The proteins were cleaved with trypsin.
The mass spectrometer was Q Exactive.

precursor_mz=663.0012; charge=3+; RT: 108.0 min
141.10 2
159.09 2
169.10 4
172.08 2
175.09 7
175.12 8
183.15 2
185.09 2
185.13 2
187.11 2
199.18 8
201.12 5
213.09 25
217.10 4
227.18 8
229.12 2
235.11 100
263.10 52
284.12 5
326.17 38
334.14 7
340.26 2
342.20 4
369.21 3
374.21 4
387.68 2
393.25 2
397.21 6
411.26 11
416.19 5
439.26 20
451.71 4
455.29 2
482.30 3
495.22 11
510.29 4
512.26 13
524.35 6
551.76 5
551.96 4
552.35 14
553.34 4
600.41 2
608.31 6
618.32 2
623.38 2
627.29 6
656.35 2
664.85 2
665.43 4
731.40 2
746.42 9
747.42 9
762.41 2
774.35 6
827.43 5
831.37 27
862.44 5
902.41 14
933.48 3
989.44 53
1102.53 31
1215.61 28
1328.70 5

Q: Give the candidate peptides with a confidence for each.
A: DFAPDLILISAGFDAHER (very high, 99%)

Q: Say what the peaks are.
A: 175.12 y1 | 512.26 y4 | 627.29 y5 | 774.35 y6 | 387.68 y6++ | 831.37 y7 | 416.19 y7++ | 902.41 y8 | 451.71 y8++ | 989.44 y9 | 495.22 y9++ | 1102.53 y10 | 551.76 y10++ | 1215.61 y11 | 608.31 y11++ | 1328.70 y12 | 664.85 y12++ | 827.43 y15++ | 551.96 y15+++ | 263.10 b2 | 334.14 b3 | 235.11 a2 | 141.10 AP-CO internal | 169.10 AP internal | 185.09 PD-CO internal | 199.18 LI-CO internal | 201.12 IS internal | 213.09 PD internal | 227.18 LI internal | 229.12 DL internal | 284.12 APD internal | 326.17 PDL internal | 340.26 LIL internal | 342.20 DLI internal | 397.21 APDL internal | 439.26 PDLI internal | 455.29 DLIL internal | 665.43 PDLILI internal